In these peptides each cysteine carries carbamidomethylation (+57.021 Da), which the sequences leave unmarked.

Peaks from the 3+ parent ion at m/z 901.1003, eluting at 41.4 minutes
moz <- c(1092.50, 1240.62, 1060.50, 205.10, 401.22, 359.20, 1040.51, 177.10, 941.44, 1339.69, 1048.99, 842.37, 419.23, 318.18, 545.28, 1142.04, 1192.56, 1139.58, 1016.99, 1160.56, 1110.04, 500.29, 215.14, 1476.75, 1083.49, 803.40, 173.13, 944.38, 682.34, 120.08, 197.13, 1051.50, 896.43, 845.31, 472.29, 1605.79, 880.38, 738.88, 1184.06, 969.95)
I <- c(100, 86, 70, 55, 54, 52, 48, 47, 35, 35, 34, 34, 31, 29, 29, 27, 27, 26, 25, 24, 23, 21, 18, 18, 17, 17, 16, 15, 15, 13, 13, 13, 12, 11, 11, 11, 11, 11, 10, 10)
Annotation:
ion	m/z
y3 +PSR	359.20
y4 +W	545.28
y5 +H	682.34
y6 +C	842.37
y7 +V	941.44
y8 +V	1040.51
y9 +V	1139.58
y10 +T	1240.62
y11 +V	1339.69
y12 +H	1476.75
y12²⁺	738.88
y13 +E	1605.79
y13²⁺	803.40
y15²⁺ +AD	896.43
y16²⁺ +M[Oxidation]	969.95
y18²⁺ +GT	1048.99
y19²⁺ +S	1092.50
y20²⁺ +V	1142.04
y21²⁺ +T	1192.56
b2 +GF	205.10
b3 +L	318.18
b4 +T	419.23
y18-CH4SO²⁺	1016.99
y19-CH4SO²⁺	1060.50
y19-H2O²⁺	1083.49
y20-CH4SO²⁺	1110.04
y21-CH4SO²⁺	1160.56
y21-NH3²⁺	1184.06
b4-H2O	401.22
b5-H2O	500.29
a2	177.10
int LT-H2O	197.13
int LT	215.14
immonium F	120.08
Call: GFLTVSGTM[Oxidation]ADEHVTVVVCHWPSR 0.99
Modifications: oxidation on M9; Chemical formula: C118H181N33O36S2; Mass error: +0.1 ppm; Bond coverage: 18 of 23; Measured neutral mass: 2700.279 Da

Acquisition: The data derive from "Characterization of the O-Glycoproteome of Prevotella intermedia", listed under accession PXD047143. Sample: Prevotella intermedia ATCC 25611 = DSM 20706. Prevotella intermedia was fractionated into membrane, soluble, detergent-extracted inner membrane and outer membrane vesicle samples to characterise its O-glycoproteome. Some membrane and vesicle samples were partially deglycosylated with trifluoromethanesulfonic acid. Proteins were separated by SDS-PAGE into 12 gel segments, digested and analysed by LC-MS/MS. Sample conditions: strain: ATCC 25611. Enzymatic digestion was performed using trypsin. These spectra were measured on Orbitrap Fusion Lumos.